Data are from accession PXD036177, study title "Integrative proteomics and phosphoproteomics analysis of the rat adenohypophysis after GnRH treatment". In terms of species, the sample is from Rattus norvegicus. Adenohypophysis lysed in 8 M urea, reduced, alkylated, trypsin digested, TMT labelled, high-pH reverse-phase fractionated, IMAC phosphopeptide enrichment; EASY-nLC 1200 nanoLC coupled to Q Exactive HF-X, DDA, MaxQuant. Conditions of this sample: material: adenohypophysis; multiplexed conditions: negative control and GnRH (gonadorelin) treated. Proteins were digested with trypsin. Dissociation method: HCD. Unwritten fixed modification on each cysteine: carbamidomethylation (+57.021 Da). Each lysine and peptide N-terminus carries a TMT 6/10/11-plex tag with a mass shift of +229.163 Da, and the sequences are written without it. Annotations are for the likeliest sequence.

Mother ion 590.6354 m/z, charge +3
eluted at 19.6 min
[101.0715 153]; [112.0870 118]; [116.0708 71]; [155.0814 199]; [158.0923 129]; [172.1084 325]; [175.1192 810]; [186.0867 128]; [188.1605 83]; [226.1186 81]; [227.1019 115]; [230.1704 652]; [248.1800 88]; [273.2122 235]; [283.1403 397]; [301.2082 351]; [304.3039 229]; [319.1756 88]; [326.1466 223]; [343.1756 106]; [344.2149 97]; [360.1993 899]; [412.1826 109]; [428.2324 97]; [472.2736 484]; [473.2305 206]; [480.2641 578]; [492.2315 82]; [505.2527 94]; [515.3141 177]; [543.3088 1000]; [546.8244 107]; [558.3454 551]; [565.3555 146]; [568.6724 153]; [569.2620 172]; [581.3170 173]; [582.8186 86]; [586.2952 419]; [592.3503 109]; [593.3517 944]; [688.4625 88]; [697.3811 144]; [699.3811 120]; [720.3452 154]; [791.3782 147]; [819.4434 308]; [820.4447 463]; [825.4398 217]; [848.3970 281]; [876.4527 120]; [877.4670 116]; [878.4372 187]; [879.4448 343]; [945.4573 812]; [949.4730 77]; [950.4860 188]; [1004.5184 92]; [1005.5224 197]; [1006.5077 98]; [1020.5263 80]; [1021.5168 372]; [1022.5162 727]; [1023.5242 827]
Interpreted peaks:
ion	m/z
imm. Q	101.07
imm. R-NH3	112.09
y1-NH3	158.09
y1	175.12
APG internal	226.12
intact tag	230.17
PGQ internal	283.14
y3	319.18
b1	344.21
b2	472.27
y9 2+	473.23
y4	505.25
a3	515.31
b3	543.31
b5	697.38
y6	720.35
y7	791.38
b6	825.44
y8	848.40
y9	945.46
Top hit: NQAPGQPGASQWGSR, secure
PTMs: only the fixed ones
Elemental formula: C72[13C]4H117N24[15N]O24
Calculated monoisotopic mass: 1768.8808 Da
Intensity explained: 36%
Protein's organism: Rattus norvegicus
Observed mass: 1768.884 Da